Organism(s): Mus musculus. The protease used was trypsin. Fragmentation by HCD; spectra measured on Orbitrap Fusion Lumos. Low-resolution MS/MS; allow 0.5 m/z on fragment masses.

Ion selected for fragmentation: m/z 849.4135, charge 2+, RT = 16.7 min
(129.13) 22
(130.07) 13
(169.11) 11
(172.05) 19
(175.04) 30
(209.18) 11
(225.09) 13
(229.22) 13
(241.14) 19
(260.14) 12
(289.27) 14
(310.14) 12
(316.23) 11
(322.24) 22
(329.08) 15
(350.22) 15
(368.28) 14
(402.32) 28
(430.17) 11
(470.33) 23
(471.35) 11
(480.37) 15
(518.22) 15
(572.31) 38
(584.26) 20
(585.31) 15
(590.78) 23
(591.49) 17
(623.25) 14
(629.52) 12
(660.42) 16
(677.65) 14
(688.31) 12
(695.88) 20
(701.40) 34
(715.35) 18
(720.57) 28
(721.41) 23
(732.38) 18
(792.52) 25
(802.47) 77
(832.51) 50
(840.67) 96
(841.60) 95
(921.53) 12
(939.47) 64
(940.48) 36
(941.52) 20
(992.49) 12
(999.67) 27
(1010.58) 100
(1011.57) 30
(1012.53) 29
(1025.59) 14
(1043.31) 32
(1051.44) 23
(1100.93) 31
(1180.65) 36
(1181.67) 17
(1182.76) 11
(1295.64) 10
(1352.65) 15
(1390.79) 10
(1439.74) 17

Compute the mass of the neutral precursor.
M = (m/z − 1.00728) × 2 = 1696.812 Da.

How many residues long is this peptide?
It contains 17 residues.

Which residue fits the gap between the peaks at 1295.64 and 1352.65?
Gap: 57.01 | Match: glycine (G) | Residue mass: 57.02

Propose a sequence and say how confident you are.
NGSSGDGIAHTEGILNR
Conf.: near certain, 99%

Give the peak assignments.
1010.58 is y9, 840.67 is precursor-H2O^2+, 802.47 is y7, 939.47 is y8, 572.31 is y5, 940.48 is y8 M+1, 1180.65 is y11, 701.40 is y6, 1011.57 is y9 M+1, 175.04 is y1, 402.32 is y3, 720.57 is y14^2+, 792.52 is y16^2+, 470.33 is y8^2+, 590.78 is y11^2+, 241.14 is b3-H2O, 172.05 is b2, 1181.67 is y11 M+1, 1439.74 is y14, 518.22 is b6, 1352.65 is y13, 329.08 is b4-NH3, 289.27 is y2, 688.31 is b8, 921.53 is y8-H2O, 992.49 is y9-H2O, 1295.64 is y12

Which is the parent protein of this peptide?
Phospholipid phosphatase-related protein type 4 (Plppr4, Q7TME0), residues 363 to 379.

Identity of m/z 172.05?
The peak at m/z 172.05 is the ion b2, which here means the first 2 residues (NG), charge 1+.

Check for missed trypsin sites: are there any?
Missed cleavages: none.